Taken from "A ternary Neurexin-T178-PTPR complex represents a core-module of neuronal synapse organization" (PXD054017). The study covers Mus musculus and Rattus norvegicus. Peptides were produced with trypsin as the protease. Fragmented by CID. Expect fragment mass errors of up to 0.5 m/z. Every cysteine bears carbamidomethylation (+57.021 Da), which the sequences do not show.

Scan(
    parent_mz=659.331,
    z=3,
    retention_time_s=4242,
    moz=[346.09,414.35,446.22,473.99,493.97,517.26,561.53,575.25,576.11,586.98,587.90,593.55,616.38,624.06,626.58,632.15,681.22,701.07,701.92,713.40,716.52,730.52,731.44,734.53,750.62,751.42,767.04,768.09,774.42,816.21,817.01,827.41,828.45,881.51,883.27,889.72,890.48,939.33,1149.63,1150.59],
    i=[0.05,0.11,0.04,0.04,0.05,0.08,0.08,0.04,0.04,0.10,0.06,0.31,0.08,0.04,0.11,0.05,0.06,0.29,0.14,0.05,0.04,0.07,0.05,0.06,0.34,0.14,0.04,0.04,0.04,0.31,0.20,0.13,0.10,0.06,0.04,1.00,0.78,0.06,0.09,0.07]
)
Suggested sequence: VVFMVDLWHPNVAAAER, carrying a sodium ion in place of a proton (+21.982 Da) at an undetermined site, 0.90
Neutral mass: 1974.971 Da
Fragment annotation: y4 446.22, y5 517.26, y6 616.38, y8 827.41, y8^2+ 414.35, y12^2+ 701.07, y13^2+ 750.62, y14^2+ 816.21, y15^2+ 889.72, y15^3+ 593.55, y16^3+ 626.58, b3 346.09, b9 1149.63, b9^2+ 575.25